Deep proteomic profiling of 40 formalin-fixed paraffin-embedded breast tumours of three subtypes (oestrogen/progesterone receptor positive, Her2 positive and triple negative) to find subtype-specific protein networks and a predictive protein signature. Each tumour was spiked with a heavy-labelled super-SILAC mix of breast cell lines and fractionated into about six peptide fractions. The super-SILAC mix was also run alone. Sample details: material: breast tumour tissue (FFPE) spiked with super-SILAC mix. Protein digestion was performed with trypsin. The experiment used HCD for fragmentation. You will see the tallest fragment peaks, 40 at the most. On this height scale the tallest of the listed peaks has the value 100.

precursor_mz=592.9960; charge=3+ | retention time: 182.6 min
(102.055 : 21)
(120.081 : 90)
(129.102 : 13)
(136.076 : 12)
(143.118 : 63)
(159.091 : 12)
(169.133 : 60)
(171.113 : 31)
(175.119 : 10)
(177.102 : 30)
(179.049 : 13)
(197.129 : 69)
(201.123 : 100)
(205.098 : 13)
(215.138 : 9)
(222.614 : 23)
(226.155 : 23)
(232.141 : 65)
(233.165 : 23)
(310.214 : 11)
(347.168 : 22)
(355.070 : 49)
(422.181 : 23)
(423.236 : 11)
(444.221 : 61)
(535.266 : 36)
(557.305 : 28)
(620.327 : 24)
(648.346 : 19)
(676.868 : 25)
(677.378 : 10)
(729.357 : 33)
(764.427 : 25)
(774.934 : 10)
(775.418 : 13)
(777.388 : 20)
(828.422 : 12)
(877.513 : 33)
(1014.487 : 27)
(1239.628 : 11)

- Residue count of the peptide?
  The peptide is 16 residues long.

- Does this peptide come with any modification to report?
  Yes, as follows: deamidation on N14.

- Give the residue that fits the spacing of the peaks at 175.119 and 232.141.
  The gap is 57.022, which matches glycine (G), residue mass 57.021.

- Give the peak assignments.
  175.119 (y1 +R), 232.141 (y2 +G), 347.168 (y3 +N(deam)), 444.221 (y4 +P), 222.614 (y4++), 557.305 (y5 +L), 729.357 (y7 +GD), 828.422 (y8 +V), 620.327 (y11++ +PKW), 676.868 (y12++ +L), 774.934 (y14++ +PV), 201.123 (a2), 169.133 (PV-CO internal), 197.129 (PV internal), 226.155 (PK internal), 310.214 (IPV internal), 159.091 (Imm-W)

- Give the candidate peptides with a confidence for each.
  DIPVLPKWVGDLPN(deam)GR - confident